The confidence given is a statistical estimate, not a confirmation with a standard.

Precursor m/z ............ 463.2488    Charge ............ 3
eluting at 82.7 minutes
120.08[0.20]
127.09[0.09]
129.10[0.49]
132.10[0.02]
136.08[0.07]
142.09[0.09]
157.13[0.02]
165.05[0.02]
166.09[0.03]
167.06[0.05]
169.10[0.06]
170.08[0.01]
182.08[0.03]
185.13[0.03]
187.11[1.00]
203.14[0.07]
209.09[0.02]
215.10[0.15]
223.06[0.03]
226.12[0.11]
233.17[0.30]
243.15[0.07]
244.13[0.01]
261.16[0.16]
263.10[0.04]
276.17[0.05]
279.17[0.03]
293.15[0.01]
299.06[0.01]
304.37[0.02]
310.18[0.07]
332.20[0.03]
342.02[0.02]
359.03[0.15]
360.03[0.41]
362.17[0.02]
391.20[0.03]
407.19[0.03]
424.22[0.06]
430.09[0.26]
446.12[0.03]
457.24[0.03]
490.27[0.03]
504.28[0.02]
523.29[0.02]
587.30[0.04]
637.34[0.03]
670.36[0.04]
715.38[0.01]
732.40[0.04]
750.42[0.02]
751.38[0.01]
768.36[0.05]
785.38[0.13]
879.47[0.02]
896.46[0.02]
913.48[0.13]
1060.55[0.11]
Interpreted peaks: 182.08 [y1 +Y], 310.18 [y2 +K], 424.22 [y3 +N], 523.29 [y4 +V], 670.36 [y5 +F], 785.38 [y6 +D], 913.48 [y7 +K], 457.24 [y7++], 1060.55 [y8 +F], 215.10 [b2 +DV], 293.15 [y2-NH3], 407.19 [y3-NH3], 768.36 [y6-NH3], 896.46 [y7-NH3], 187.11 [a2], 362.17 [internal DFV], 391.20 [internal FKD], 490.27 [internal KDFV], 504.28 [internal IFKD], 136.08 [imm Y]
Likeliest peptide: DVIFKDFVNKY
Assignment confidence: firm
Calculated monoisotopic mass: 1386.7184 Da
Intensity explained: 40%
Bond coverage: 9 of 10
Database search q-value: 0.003
Residues the ladder does not order: D1-V2

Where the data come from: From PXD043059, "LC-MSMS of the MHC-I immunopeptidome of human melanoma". organism=Homo sapiens. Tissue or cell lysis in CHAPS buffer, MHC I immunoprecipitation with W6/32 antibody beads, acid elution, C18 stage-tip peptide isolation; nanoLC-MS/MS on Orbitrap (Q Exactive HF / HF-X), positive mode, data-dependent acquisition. The sample: extract: MHC class I immunoprecipitated peptides. A protease was not used on the sample before the peptides were measured.